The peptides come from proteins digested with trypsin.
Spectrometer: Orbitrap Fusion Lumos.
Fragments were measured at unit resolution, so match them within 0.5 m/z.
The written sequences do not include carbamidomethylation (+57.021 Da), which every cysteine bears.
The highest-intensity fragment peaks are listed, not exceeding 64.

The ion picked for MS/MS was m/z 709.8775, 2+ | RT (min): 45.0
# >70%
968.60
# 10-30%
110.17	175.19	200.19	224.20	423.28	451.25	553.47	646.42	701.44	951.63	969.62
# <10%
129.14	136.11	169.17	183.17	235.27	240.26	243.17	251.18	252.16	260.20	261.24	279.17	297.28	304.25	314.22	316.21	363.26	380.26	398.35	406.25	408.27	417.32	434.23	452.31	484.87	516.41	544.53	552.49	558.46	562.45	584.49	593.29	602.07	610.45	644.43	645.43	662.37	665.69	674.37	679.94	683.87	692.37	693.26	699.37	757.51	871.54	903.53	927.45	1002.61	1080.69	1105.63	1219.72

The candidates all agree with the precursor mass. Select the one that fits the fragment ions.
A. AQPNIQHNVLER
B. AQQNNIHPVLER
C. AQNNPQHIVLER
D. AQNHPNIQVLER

Option D. Matching the b and y ions to the spectrum gives 13 for A, 12 for B, 15 for C and 21 for D.

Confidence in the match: near certain, 99%
Peak annotations: imm(H) (110.17), y1 (175.19), b2-NH3 (183.17), b2 (200.19), b3-NH3 (297.28), y2 (304.25), b3 (314.22), y3 (417.32), a4 (423.28), b4-NH3 (434.23), b4 (451.25), b4 M+1 (452.31), y8++ (484.87), y4 (516.41), y9-H2O++ (544.53), y9++ (553.47), y10++ (610.45), b6 (662.37), y11++ (674.37), y7 (871.54), b8 (903.53), y8-NH3 (951.63), y8 (968.60), y8 M+1 (969.62), b9 (1002.61), y9 (1105.63), y10 (1219.72)